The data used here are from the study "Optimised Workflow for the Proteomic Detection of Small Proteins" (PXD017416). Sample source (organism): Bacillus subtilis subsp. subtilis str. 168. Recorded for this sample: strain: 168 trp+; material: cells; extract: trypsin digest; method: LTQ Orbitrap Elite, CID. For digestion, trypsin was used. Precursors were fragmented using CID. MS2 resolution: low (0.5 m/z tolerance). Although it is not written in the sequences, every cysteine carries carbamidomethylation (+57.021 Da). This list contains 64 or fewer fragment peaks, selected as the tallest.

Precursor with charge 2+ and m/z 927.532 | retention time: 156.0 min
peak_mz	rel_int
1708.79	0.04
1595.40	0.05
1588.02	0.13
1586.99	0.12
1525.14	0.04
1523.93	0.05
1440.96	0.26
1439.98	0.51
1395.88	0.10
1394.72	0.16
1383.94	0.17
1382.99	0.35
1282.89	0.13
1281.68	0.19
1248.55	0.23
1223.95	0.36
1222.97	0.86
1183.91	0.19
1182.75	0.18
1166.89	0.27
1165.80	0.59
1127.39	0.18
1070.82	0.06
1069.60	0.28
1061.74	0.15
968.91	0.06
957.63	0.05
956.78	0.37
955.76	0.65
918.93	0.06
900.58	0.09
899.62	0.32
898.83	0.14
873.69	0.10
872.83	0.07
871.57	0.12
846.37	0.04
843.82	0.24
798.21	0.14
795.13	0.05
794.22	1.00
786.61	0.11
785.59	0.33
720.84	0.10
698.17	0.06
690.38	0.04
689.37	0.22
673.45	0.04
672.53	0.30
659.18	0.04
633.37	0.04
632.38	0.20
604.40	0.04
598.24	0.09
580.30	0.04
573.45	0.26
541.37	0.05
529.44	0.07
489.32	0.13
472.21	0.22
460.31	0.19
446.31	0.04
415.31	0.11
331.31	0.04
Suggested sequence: [Delta:H(2)C(2)]-AAVFGCGPIGLLVIEALK (strong, 90%)
Monoisotopic mass: 1853.0485 Da
Bond coverage: 13 of 17
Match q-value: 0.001
Protein: (R,R)-butanediol dehydrogenase (bdhA, O34788)
Location: 172-189
Species: Bacillus subtilis
Residues whose order the peaks leave open: A1-A2, P8-I9, A16-K18
Peak annotations: 331.31 = y3, 415.31 = b4, 460.31 = y4, 472.21 = b5, 573.45 = y5, 604.40 = a6, 632.38 = b6, 633.37 = b6 M+1, 672.53 = y6, 673.45 = y6 M+1, 689.37 = b7, 690.38 = b7 M+1, 720.84 = y14++, 785.59 = y7, 786.61 = y7 M+1, 794.22 = y15++, 843.82 = y16++, 871.57 = a9, 898.83 = y8, 899.62 = b9, 900.58 = b9 M+1, 955.76 = y9, 956.78 = y9 M+1, 1069.60 = b11, 1165.80 = y11, 1166.89 = y11 M+1, 1182.75 = b12, 1222.97 = y12, 1223.95 = y12 M+1, 1281.68 = b13, 1382.99 = y13, 1383.94 = y13 M+1, 1439.98 = y14, 1440.96 = y14 M+1, 1523.93 = b15, 1586.99 = y15, 1588.02 = y15 M+1